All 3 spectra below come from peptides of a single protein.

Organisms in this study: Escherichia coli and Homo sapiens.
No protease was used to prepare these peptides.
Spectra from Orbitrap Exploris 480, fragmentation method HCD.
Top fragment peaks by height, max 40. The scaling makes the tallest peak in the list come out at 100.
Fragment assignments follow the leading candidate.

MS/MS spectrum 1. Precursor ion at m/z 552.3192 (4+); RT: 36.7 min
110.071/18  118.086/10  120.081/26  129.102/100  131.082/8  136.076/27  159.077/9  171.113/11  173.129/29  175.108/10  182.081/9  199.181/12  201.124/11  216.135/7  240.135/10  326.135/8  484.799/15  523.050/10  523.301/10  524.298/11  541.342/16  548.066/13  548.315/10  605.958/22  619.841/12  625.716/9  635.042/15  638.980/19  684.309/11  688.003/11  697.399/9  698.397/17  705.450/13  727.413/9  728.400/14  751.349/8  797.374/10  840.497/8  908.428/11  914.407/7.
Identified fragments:
118.086 → y1 +V
175.108 → y2 +G
797.374 → y7
619.841 → y11++
698.397 → y19+++
171.113 → b2 +LG
727.413 → b7
840.497 → b8 +I
484.799 → b9++ +K
541.342 → b10++ +I
705.450 → b13++ +ISK
635.042 → b17+++
548.066 → p-NH3++++
110.071 → H immonium
548.315 → p-NH3++++ 13C
Possible sequences:
* LGEKGKNIKIISKIENHEGV 99%

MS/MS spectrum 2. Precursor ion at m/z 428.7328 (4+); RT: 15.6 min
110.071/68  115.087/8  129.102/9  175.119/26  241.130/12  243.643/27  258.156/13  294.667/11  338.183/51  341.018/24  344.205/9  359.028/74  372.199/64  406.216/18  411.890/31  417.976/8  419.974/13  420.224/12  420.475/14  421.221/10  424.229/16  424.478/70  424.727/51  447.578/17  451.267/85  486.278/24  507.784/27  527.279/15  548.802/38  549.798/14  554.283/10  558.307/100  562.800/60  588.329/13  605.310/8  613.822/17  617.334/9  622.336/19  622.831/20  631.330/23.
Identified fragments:
175.119 → y1 +R
338.183 → y2 +Y
451.267 → y3 +L
588.329 → y4 +H
294.667 → y4++
507.784 → y8++
558.307 → y9++ +T
622.336 → y10++ +Q
447.578 → y11+++ +P
258.156 → b2 +TR
372.199 → b3 +N
527.279 → b9++
562.800 → b10++ +A
631.330 → b11++ +H
421.221 → b11+++
549.798 → y9-NH3++
613.822 → y10-NH3++
241.130 → b2-NH3
554.283 → b10-NH3++
344.205 → a3
424.229 → p-H2O++++
424.478 → p-NH3++++
110.071 → H immonium
424.727 → p-NH3++++ 13C
Possible sequences:
* TRNPQTARQAHLYR 99%

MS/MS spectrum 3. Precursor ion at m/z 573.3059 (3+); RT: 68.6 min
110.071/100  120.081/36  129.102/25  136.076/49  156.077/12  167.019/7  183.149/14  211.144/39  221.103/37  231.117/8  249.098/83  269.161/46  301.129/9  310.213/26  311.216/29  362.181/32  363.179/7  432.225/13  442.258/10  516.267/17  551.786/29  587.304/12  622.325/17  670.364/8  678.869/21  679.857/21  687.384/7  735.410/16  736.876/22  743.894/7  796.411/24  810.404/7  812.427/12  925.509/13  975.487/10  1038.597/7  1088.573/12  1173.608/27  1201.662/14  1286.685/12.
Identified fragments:
269.161 → y2 +HL
432.225 → y3 +Y
687.384 → y6 +AAI
622.325 → y11++
678.869 → y12++ +I
735.410 → y13++ +L
249.098 → b2 +(pyro)-QH
362.181 → b3 +L
516.267 → b9++
551.786 → b10++ +A
1173.608 → b11 +A
587.304 → b11++
1286.685 → b12 +I
221.103 → a2
301.129 → internal YH
110.071 → H immonium
136.076 → Y immonium
Possible sequences:
* (pyro)-QHLIAREAEAAIYHL 99%

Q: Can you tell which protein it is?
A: Pyruvate kinase PKM (PKM, P14618, Homo sapiens).

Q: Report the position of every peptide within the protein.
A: LGEKGKNIKIISKIENHEGV (258-277), QHLIAREAEAAIYHL (378-392), TRNPQTARQAHLYR (454-467).

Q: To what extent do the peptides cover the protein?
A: Coverage by residue: 49 of 531 (9%).